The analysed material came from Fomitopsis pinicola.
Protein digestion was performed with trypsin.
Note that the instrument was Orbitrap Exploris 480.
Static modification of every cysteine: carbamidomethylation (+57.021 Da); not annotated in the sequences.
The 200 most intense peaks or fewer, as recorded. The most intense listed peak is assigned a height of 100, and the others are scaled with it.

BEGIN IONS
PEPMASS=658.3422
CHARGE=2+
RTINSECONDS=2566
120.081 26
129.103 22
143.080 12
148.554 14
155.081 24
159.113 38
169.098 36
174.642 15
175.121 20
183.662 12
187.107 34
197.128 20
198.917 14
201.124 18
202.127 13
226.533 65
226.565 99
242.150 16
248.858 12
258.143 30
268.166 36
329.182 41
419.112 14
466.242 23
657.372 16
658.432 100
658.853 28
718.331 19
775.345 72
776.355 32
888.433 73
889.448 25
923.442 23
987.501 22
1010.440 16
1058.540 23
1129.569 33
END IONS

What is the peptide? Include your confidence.
SVAAVIGHDFGSR
Confidence: 99%

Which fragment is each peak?
120.081: Imm-F
159.113: a2+
169.098: b2-H2O+
175.121: y1+
187.107: b2+
242.150: int. VAA
258.143: b3+
329.182: b4+
466.242: y4+
718.331: y6+
775.345: y7+
776.355: y7+ M+1
888.433: y8+
987.501: y9+
1058.540: y10+
1129.569: y11+

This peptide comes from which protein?
AB hydrolase-1 domain-containing protein (FOMPIDRAFT_93907, S8EWU6, Fomitopsis schrenkii), residues 111 to 123.

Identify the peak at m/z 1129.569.
m/z 1129.569 is assigned as y11+, that is, the last 11 residues (AAVIGHDFGSR), charge 1+.